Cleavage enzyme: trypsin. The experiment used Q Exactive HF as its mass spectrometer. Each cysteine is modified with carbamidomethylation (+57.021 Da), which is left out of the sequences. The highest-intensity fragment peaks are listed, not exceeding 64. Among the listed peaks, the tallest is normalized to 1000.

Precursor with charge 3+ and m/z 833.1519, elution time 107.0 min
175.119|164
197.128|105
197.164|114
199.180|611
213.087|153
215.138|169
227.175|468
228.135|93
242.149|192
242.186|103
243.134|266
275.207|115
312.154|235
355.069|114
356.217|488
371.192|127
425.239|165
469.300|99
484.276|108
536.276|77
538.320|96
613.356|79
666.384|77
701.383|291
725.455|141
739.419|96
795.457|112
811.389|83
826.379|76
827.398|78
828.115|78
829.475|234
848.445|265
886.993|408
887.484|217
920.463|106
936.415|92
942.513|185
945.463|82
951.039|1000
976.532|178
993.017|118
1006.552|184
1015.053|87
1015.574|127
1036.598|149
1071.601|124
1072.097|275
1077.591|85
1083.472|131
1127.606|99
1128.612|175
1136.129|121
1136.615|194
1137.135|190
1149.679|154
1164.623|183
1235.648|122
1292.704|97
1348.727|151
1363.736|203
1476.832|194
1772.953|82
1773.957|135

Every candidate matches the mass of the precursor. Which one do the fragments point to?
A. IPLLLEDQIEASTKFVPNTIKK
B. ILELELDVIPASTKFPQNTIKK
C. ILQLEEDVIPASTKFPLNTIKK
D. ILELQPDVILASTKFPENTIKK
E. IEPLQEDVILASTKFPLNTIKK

D: ILELQPDVILASTKFPENTIKK.

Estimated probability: 98%
Fragment annotation: y(17)++ at 951.039, a(2)+ at 199.180, b(3)+ at 356.217, b(2)+ at 227.175, y(19)++ isotope at 1072.097, int(LE) at 243.134, int(PDV) at 312.154, y(7)+ at 829.475, y(12)+ at 1363.736, y(13)+ at 1476.832, int(LQ) at 242.149, y(17)-NH3++ at 942.513, y(18)-NH3++ at 1006.552, y(8)+ at 976.532, int(TI) at 215.138, int(PDVI) at 425.239, int(PD) at 213.087, int(ELQ) at 371.192, y(19)++ at 1071.601, y(20)++ at 1136.129, y(2)+ at 275.207, y(14)++ at 795.457, int(LELQ) at 484.276, int(TI-H2O) at 197.128, int(IK) at 242.186, y(20)-NH3++ at 1127.606, b(4)+ at 469.300, y(11)+ at 1292.704, int(PDVIL) at 538.320, y(18)++ at 1015.053